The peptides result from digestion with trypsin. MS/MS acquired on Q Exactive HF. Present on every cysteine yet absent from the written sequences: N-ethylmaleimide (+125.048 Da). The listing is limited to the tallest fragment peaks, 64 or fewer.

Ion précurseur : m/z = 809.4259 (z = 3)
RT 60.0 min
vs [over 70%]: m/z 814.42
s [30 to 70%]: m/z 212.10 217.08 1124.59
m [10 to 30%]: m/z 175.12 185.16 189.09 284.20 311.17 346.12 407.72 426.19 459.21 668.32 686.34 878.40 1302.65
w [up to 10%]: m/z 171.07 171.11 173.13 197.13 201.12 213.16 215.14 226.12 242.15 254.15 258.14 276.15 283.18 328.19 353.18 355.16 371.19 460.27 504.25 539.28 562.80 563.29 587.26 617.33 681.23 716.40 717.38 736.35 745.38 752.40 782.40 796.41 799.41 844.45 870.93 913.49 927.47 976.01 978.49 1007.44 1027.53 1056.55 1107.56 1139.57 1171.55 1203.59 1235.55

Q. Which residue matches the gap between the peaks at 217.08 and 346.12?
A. The gap is 129.04, which matches glutamate (E), residue mass 129.04.

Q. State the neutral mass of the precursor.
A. Neutral mass = 3 × (m/z − 1.00728) = 2425.256 Da.

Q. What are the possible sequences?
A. SEELQVIKEM[+15.9949]VPNVPQEALEK
Estimated confidence: strong

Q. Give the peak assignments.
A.
m/z 276.15: y2
m/z 460.27: y4
m/z 717.38: y6
m/z 814.42: y7
m/z 407.72: y7++
m/z 913.49: y8
m/z 1027.53: y9
m/z 1124.59: y10
m/z 562.80: y10++
m/z 217.08: b2
m/z 346.12: b3
m/z 459.21: b4
m/z 587.26: b5
m/z 686.34: b6
m/z 799.41: b7
m/z 1056.55: b9
m/z 1203.59: b10
m/z 1302.65: b11
m/z 258.14: y2-H2O
m/z 796.41: y7-H2O
m/z 1107.56: y10-NH3
m/z 976.01: y17-NH3++
m/z 668.32: b6-H2O
m/z 782.40: b7-NH3
m/z 189.09: a2
m/z 185.16: internal-VI-CO
m/z 197.13: internal-VP
m/z 212.10: internal-PN
m/z 213.16: internal-VI
m/z 226.12: internal-PQ
m/z 242.15: internal-LQ
m/z 311.17: internal-VPN
m/z 353.18: internal-ELQ-H2O
m/z 355.16: internal-PQE
m/z 371.19: internal-ELQ
m/z 426.19: internal-PQEA
m/z 504.25: internal-KEM[+15.9949]V
m/z 539.28: internal-PQEAL

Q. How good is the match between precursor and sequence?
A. With a calculated m/z of 809.4210, the error comes to +6.1 ppm.

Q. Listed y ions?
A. y2, y4, y6, y7, y8, y9 and y10.

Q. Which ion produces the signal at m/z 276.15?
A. At m/z 276.15 the ion is y2, which denotes the last 2 residues (EK), charge 1+.

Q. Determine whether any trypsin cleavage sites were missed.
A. The peptide has 1, after K8.